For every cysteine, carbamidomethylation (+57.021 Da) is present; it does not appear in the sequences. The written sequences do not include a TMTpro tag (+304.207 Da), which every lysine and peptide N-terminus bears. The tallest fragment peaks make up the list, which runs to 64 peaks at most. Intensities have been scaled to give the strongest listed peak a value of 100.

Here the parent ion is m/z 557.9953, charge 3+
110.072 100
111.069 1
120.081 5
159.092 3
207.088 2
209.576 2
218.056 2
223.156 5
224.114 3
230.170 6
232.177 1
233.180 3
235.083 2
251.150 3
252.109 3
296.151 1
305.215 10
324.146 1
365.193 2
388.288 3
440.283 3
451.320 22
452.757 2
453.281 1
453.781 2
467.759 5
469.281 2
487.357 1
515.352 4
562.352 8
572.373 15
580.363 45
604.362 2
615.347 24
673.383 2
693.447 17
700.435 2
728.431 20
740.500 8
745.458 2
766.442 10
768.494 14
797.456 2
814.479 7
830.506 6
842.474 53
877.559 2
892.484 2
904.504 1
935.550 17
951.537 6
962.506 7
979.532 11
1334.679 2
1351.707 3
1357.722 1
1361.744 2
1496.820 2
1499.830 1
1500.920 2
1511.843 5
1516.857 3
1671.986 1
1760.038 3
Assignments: imm H = 110.072; imm F = 120.081; int(HI-CO) = 223.156; int(NH-CO) = 224.114; int(HI) = 251.150; int(NH) = 252.109; tag ion = 305.215; int(LNH) = 365.193; a1 = 440.283; y1 = 451.320; y2-H2O = 562.352; y2 = 580.363; b2 = 615.347; y3 = 693.447; a3 = 700.435; b3 = 728.431; a4 = 814.479; y4 = 830.506; b4 = 842.474; a5 = 951.537; b5-NH3 = 962.506; b5 = 979.532
Suggested sequence: YFLNHIEK
Confidence: very strong, 99%
Error: -0.0 ppm | Bond coverage: 6 of 7 | Source protein: WW domain-containing transcription regulator protein 1 (WWTR1, A0A9F2R674) | Observed mass: 1670.964 Da | Order not fixed by the main ion series: Y1-F2

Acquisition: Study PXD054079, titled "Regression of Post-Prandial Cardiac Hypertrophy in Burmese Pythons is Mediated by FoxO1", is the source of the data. The specimen is from Python bivittatus. The sample: material: heart ventricle tissue; mixed: pooled feeding timepoints (TMT multiplex). Proteolytic enzyme: trypsin. Data acquired on Q Exactive HF-X. Charge deconvolution was applied to those fragments whose charge was readable.